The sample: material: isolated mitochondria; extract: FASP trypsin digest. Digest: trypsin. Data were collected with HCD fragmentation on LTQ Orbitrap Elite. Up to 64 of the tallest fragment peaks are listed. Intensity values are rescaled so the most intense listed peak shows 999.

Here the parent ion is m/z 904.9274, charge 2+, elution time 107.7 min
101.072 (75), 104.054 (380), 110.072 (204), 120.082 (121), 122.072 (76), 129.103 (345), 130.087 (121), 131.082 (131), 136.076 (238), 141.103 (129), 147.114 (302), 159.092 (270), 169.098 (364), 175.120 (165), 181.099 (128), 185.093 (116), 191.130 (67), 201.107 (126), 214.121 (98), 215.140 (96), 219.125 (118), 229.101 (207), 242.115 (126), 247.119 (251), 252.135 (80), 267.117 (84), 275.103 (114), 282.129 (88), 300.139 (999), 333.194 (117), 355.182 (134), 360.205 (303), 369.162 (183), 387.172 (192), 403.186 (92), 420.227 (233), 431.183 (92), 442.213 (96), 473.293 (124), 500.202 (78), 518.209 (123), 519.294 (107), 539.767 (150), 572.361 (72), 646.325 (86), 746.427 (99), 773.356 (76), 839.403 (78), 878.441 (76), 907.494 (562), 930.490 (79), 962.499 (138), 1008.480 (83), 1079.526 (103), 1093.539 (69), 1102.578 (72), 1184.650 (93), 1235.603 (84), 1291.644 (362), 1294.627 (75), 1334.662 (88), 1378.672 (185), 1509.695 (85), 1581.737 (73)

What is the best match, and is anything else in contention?
MPAMSPTMSEGGIVSWK (prob. 99%)

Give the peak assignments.
104.054 → imm M
129.103 → y1-18
130.087 → y1-17
141.103 → internal PA-28
147.114 → y1
159.092 → imm W
169.098 → internal PA
185.093 → internal SP
201.107 → a2
229.101 → b2
282.129 → b3-18
300.139 → b3
333.194 → y2
387.172 → internal PAMS
403.186 → a4
420.227 → y3
431.183 → b4
500.202 → b5-18
518.209 → b5
519.294 → y4
646.325 → y12(2+)
746.427 → y7
839.403 → y16(2+)
962.499 → y9
1093.539 → y10
1291.644 → y12
1378.672 → y13

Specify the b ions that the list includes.
b2, b3, b4 and b5.

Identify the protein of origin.
Dihydrolipoamide dehydrogenase-binding protein of pyruvate dehydrogenase complex (PDX1, Q5AKV6), residues 31 to 47.